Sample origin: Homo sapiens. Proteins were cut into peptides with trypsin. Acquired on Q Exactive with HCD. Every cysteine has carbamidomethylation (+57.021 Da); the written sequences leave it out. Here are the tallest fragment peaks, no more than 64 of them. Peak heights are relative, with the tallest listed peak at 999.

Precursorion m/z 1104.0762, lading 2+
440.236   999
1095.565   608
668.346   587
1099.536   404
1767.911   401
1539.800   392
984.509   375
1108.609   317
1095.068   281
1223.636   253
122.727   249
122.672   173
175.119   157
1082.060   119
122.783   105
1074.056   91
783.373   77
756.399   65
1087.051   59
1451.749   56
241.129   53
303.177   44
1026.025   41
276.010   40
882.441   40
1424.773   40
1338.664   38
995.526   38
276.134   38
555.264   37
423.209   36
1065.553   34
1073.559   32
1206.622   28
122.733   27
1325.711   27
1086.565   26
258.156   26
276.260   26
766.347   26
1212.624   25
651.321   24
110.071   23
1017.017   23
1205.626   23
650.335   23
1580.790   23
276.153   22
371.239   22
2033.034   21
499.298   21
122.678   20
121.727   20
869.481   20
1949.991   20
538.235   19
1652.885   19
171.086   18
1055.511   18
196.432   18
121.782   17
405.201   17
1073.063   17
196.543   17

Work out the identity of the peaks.
y1 +R	175.119
y2 +Q	303.177
y3 +H	440.236
y4 +D	555.264
y5 +L	668.346
y6 +D	783.373
y7 +V	882.441
y8 +L	995.526
y9 +L	1108.609
y10 +D	1223.636
y11 +D	1338.664
y12 +L	1451.749
y13 +E	1580.790
y16 +LQQ	1949.991
b2 +TR	258.156
b3 +L	371.239
b4 +Q	499.298
b6 +QE	756.399
b7 +L	869.481
b8 +D	984.509
b9 +D	1099.536
b10 +L	1212.624
b11 +L	1325.711
b12 +V	1424.773
b13 +D	1539.800
b14 +L	1652.885
b15 +D	1767.911
b17 +HQ	2033.034
b17(2+)	1017.017
y3-NH3	423.209
y4-NH3	538.235
y5-H2O	650.335
y5-NH3	651.321
y6-NH3	766.347
y10-H2O	1205.626
b2-NH3	241.129
p-H2O(2+)	1095.068
p-NH3(2+)	1095.565
imm H	110.071
y10-H2O iso1	1206.622

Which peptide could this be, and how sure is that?
#1 TRLQQELDDLLVDLDHQR, 99%